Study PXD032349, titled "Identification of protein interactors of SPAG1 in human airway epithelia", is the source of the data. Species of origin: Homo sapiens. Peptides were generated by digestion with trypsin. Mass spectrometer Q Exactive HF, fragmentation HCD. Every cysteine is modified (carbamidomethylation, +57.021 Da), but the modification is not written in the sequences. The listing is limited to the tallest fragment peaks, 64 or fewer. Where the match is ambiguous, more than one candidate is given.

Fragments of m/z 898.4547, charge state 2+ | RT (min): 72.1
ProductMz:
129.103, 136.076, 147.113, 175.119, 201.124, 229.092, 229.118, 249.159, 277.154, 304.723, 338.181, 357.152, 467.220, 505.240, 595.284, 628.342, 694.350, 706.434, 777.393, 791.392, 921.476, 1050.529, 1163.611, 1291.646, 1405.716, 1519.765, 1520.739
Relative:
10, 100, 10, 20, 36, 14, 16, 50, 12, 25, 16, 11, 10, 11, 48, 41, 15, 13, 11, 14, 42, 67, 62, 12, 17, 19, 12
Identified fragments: Imm-Y = 136.08 | y1 = 175.12 | internal NN = 229.09 | a2 = 249.16 | b2 = 277.15 | y2 = 338.18 | internal NNQ = 357.15 | y3 = 467.22 | b4 = 505.24 | y4 = 595.28 | y5 = 694.35 | y7 = 921.48 | y8 = 1050.53 | y9 = 1163.61 | y10 = 1291.65 | y11 = 1405.72 | y12 = 1519.77
Rank 1: YINNQLENLVQEYR
Certainty: almost certain, 99%
Lower-ranked matches: none in contention
Modifications: none | Chemical formula: C79H122N22O26 | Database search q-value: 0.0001 | Source protein: Intraflagellar transport protein 57 homolog (IFT57, Q9NWB7) | Location: 306-319 | Order taken from the database: Y1-I2, N8-L9